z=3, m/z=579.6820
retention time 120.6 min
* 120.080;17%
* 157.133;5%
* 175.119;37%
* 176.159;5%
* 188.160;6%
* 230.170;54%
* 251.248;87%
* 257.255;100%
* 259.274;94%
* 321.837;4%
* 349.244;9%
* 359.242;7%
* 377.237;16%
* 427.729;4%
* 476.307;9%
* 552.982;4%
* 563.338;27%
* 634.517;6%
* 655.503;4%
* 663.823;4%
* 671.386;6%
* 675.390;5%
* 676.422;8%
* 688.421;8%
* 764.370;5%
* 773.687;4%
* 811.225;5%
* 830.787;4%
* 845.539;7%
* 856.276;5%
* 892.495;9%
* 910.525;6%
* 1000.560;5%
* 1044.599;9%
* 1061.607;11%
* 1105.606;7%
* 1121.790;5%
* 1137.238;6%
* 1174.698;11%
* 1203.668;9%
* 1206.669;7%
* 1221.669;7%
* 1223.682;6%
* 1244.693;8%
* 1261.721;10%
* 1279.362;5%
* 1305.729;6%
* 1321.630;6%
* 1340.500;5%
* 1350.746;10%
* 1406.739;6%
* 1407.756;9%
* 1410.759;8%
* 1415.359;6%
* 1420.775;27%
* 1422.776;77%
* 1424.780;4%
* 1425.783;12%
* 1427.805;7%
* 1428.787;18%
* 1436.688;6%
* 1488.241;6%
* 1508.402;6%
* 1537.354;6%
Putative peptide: (tmt)-FVSLTDK(tmt)EALR (0.99)
Modified residues: a TMT 6/10/11-plex tag on the N-terminus and a TMT 6/10/11-plex tag on K7; Error: +0.2 ppm; Explained intensity: 27%; Bond coverage: 7 of 10; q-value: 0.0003; Neutral mass: 1736.024 Da; Residues whose order the peaks leave open: T5-D6, K7-E8, A9-L10
Fragment ions: 120.080: immonium F; 175.119: y(1); 230.170: tag ion; 349.244: a(1); 359.242: y(3); 377.237: b(1); 476.307: b(2); 563.338: b(3); 676.422: b(4); 845.539: y(5); 892.495: b(6); 1061.607: y(7); 1174.698: y(8); 1244.693: y(9)-NH3; 1261.721: y(9)

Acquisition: In terms of species, the sample is from Mytilus galloprovincialis. Sample details: run type: fraction series; material: gills; mixed conditions: control, solvent control (acetone) and TDCPP 10 µg/L at 7 and 28 days; extract: high pH reversed-phase peptide fraction; fraction: fraction 6. The digest was prepared with trypsin. Measured on LTQ Orbitrap Elite.